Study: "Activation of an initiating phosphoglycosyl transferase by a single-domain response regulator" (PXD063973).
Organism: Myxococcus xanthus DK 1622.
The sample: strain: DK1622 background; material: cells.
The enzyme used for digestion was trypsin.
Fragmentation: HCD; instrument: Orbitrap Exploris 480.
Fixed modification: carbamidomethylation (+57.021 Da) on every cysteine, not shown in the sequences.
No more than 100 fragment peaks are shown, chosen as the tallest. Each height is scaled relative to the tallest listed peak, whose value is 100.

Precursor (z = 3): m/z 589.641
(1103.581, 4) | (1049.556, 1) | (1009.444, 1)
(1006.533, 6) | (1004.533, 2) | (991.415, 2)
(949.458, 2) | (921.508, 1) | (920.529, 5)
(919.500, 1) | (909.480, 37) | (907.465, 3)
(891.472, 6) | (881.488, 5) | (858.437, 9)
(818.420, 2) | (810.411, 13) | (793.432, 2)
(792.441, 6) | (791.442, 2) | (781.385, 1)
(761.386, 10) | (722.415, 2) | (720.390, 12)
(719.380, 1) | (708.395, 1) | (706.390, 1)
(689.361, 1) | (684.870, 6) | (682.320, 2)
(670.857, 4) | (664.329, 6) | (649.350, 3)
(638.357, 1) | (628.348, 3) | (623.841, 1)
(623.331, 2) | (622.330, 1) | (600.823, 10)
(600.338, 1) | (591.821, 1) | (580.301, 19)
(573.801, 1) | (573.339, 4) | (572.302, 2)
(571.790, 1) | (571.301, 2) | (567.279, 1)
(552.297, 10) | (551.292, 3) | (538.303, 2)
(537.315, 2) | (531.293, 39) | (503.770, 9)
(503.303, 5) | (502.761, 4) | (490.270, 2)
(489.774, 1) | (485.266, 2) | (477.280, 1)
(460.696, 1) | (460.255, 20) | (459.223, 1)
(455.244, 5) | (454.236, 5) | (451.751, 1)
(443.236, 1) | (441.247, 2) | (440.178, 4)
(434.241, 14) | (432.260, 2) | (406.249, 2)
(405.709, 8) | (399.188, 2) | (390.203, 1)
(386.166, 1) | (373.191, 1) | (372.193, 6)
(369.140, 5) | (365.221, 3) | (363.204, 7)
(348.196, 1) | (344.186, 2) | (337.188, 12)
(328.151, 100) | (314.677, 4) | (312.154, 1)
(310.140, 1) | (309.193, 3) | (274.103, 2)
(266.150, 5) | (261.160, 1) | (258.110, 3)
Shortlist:
1) KHASLTGDVPPPPAAPPD, probability 0.99
PTMs: none
Molecular formula: C79H123N21O25
Calculated mass: 1765.8999 Da
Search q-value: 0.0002
Matched peaks: y3 328.151; y4 399.188; y6 567.279; y7 664.329; y8 761.386; y9 858.437; b5 537.315; b6 638.357; b7(2+) 348.196; b8 810.411; b8(2+) 405.709; b9 909.480; b9(2+) 455.244; b10 1006.533; b10(2+) 503.770; b11 1103.581; b11(2+) 552.297; b12(2+) 600.823; b13(2+) 649.350; b14(2+) 684.870; b15(2+) 720.390; y3-H2O 310.140; b9-H2O 891.472; b12-H2O(2+) 591.821; a9 881.488; internal PPA 266.150; internal TGD 274.103; internal DVP 312.154; internal PPAA 337.188; internal PPPA 363.204; internal PPPAA 434.241; internal PPPPA 460.255; internal PPPPAA 531.293